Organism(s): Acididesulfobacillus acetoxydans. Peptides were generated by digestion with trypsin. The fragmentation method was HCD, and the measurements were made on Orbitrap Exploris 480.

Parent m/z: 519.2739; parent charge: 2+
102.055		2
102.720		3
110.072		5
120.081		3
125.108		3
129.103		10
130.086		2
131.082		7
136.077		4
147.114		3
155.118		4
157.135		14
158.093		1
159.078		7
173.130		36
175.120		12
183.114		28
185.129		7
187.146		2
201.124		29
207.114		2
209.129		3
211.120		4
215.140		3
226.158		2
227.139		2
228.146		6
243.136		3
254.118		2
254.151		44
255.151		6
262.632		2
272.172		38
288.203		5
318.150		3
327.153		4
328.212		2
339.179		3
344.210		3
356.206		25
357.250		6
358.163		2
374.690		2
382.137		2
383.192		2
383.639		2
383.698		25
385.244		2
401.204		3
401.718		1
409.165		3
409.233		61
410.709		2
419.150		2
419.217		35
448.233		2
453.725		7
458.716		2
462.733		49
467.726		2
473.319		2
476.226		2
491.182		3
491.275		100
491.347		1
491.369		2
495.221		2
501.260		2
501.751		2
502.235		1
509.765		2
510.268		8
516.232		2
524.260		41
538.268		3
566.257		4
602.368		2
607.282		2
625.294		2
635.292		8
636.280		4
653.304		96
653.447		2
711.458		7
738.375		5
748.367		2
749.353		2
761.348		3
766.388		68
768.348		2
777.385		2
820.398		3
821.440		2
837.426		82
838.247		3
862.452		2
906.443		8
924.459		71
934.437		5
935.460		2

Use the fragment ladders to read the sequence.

Precursor m/z 519.2739, charge 2+, neutral mass 1036.533 Da.

y ions, from the C-terminus, starting at water plus a proton (19.018):
y1 175.120: +156.102 = R
y2 272.172: +97.052 = P
y3 409.233: +137.061 = H
y4 524.260: +115.027 = D
y5 653.304: +129.044 = E
y7 837.426: +184.122 = a mass that would fit A + L/I
y8 924.459: +87.033 = S
Step from the final y ion to the whole peptide (MH+): 113.08 = L/I

b series (read from the N-terminus; start 1.007, a proton):
b2 201.124: +200.117 = a mass that would fit L/I + S, or T + V
b4 385.244: +184.120 = a mass that would fit A + L/I

Combined: LS<gap 184.120>EDHPR. These steps give only the mass of each gap. Mass does not tell L from I, so L stands for either.

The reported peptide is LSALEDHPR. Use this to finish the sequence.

184.120 Da is AL, whose residues add up to 184.121.
Whole peptide: calculated 1036.530 Da, measured 1036.533.

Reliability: 99%
Identified fragments:
653.304 y5
837.426 y7
924.459 y8
409.233 y3
462.733 y8 2+
254.151 b3-H2O
524.260 y4
272.172 y2
173.130 a2
419.217 y7 2+
201.124 b2
183.114 b2-H2O
383.698 y6 2+
157.135 AL-CO internal
175.120 y1
906.443 y8-H2O
510.268 precursor-H2O 2+
635.292 y5-H2O
453.725 y8-H2O 2+
185.129 AL internal
159.078 SA internal
131.082 SA-CO internal
357.250 a4
110.072 H immonium
636.280 y5-NH3
327.153 y5 2+
243.136 LE internal
820.398 y7-NH3
318.150 y5-H2O 2+
215.140 LE-CO internal
401.204 SALE internal
374.690 b7-H2O 2+
748.367 b7-H2O
262.632 y4 2+
385.244 b4
254.118 y4-NH3 2+
495.221 LEDH internal
358.163 LED internal
382.137 EDH internal
102.055 E immonium
158.093 y1-NH3